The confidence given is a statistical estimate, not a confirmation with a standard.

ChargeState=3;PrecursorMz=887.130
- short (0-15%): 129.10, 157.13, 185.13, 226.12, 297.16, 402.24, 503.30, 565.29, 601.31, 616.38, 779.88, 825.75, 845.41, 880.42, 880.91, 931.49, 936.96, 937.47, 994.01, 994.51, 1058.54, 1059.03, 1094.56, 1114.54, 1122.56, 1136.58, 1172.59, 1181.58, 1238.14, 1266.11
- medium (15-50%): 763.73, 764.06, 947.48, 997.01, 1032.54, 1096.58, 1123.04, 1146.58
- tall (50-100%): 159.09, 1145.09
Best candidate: ALWPQAVWERQLSYGEEIGLGTR [99%]
PTMs: none | Molecular formula: C121H183N33O35 | Monoisotopic mass: 2658.3554 Da | Share of listed intensity explained: 67% | Cleavages seen: 11 of 22 | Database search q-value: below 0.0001 | From protein: Ferredoxin (SAMN02745219_02238, A0A1M6I7X9) | Protein positions: 339-361 | Order taken from the database: A1-L2, W8-L12, G15-E17, G19-R23
Peak labels: 157.13 a2, 159.09 imm. W, 185.13 b2, 226.12 internal-PQ, 297.16 internal-PQA, 503.30 y5, 616.38 y6, 763.73 y20+++, 764.06 y20+++ isotope, 825.75 y21+++, 931.49 y9, 947.48 y16++, 997.01 y17++, 1032.54 y18++, 1094.56 y10, 1096.58 y19++, 1136.58 y20-NH3++, 1145.09 y20++, 1181.58 y11, 1238.14 y21++

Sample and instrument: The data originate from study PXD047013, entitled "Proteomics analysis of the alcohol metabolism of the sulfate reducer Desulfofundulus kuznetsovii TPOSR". The sample was sourced from Desulfofundulus sp. TPOSR. Sample details: strain: TPOSR (DSM 110707); genome: GCF_011393055.1; material: cells; treatment: lactate (20 mM) as electron donor; time: mid-exponential phase. Protease for the digest: trypsin. These are HCD spectra acquired on Orbitrap Exploris 480.